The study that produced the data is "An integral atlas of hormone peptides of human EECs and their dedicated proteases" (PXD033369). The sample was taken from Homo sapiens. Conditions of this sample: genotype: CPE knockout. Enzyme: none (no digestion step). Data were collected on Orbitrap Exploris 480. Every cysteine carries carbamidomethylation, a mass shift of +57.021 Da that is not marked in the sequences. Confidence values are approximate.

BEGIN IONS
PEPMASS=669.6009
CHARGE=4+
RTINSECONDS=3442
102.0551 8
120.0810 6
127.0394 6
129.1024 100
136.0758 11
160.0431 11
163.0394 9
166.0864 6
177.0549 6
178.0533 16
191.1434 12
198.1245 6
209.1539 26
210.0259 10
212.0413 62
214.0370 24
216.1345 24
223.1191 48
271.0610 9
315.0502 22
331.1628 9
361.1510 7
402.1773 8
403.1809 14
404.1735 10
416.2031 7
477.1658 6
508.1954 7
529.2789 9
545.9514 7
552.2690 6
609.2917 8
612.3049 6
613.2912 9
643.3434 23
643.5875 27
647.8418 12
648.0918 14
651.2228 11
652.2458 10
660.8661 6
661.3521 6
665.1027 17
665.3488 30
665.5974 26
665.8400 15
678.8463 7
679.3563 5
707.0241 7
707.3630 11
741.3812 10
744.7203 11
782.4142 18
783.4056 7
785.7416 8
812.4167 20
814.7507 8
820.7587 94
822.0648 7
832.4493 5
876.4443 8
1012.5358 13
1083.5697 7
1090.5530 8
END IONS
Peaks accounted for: 613.2912 y5, 741.3812 y6, 812.4167 y7, 1012.5358 y9, 1083.5697 y10, 678.8463 y12^2+, 529.2789 y14^3+, 707.0241 y18^3+, 744.7203 y19^3+, 782.4142 y20^3+, 820.7587 y21^3+, 647.8418 y22^4+, 216.1345 b2, 331.1628 b3, 166.0864 b3^2+, 1090.5530 b9, 198.1245 b2-H2O, 665.1027 precursor-H2O^4+, 665.3488 precursor-NH3^4+, 120.0810 F immonium, 136.0758 Y immonium, 648.0918 y22^4+ isotope, 665.5974 precursor-NH3^4+ isotope, 707.3630 y18^3+ isotope
Ranking: {"SKDLLFRDDTKCLASIAKKTYDS": "high, 99%"}
Modifications: only the fixed ones | Precursor mass error: +4.1 ppm | Share of listed intensity explained: 39% | Bonds covered: 12 of 22 | Residues whose order the peaks leave open: F6-D9, T10-K11, C12-L13, S15-I16, K19-S23